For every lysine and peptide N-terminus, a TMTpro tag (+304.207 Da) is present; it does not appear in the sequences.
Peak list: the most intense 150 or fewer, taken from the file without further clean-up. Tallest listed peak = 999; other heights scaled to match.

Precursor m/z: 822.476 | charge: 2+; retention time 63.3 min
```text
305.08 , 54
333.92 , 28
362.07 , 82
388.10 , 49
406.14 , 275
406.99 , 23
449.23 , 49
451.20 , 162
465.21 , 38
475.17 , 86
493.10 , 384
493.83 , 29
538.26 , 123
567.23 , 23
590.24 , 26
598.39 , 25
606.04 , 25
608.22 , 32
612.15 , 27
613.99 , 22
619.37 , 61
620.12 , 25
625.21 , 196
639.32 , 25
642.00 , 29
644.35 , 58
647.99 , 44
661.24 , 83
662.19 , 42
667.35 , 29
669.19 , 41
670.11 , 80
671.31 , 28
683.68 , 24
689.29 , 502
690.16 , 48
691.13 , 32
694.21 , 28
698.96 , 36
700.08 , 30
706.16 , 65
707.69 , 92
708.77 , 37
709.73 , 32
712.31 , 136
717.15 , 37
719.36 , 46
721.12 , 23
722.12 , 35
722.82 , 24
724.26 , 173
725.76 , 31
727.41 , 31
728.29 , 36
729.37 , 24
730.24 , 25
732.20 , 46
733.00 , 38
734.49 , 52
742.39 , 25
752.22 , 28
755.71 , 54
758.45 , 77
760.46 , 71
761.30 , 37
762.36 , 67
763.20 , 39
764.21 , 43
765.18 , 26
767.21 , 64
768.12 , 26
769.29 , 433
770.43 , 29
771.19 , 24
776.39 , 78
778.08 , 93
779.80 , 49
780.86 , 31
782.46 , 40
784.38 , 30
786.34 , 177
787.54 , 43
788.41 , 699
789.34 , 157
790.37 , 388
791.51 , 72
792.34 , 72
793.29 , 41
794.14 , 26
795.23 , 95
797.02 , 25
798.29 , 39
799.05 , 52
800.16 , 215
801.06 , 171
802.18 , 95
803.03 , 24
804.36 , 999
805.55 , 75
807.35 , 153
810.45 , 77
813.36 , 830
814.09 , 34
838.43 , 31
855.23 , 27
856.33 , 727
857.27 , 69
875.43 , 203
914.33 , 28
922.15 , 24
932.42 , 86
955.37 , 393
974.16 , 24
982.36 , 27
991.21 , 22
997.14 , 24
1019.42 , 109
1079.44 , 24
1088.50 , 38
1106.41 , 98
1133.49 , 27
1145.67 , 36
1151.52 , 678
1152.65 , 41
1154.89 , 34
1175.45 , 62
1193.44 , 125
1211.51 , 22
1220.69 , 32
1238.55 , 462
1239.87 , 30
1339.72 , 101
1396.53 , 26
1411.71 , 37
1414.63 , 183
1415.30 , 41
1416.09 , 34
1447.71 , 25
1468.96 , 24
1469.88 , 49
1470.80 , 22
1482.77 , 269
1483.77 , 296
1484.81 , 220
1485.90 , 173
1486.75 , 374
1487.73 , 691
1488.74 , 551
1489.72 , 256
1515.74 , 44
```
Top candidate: TSPVVSGSSSK (prob. 0.99)
Modifications: only the fixed ones
Chemical formula: C58[13C]14H124N14[15N]4O24
Calculated mass: 1642.9387 Da
Explained intensity: 44%
Bond coverage: 10 of 10
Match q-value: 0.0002
Species: Homo sapiens
Neutral mass: 1642.937 Da
Order not fixed by the main ion series: none
Peak labels: 406.14 b1 | 406.99 b1 isotope | 451.20 y1 | 465.21 a2 | 475.17 b2-H2O | 493.10 b2 | 538.26 y2 | 590.24 b3 | 608.22 y3-NH3 | 625.21 y3 | 661.24 a4 | 689.29 b4 | 690.16 b4 isotope | 712.31 y4 | 769.29 y5 | 788.41 b5 | 789.34 b5 isotope | 813.36 prec-H2O(2+) | 856.33 y6 | 857.27 y6 isotope | 875.43 b6 | 932.42 b7 | 955.37 y7 | 1019.42 b8 | 1088.50 b9-H2O | 1106.41 b9 | 1133.49 y9-H2O | 1151.52 y9 | 1152.65 y9 isotope | 1175.45 b10-H2O | 1193.44 b10 | 1238.55 y10

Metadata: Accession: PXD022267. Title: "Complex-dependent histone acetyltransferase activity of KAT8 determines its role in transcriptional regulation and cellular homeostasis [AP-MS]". The sample was taken from Homo sapiens. The sample: strain: THP-1; material: cells, anti-FLAG immunoprecipitate; treatment: anti-FLAG pull-down; mixed bait: parental, FLAG-KANSL2, FLAG-KANSL3, FLAG-KAT8. Proteins were subjected to digestion with trypsin. Spectra were acquired by CID fragmentation; the instrument was Orbitrap Fusion Lumos. Fragment tolerance: 0.5 m/z.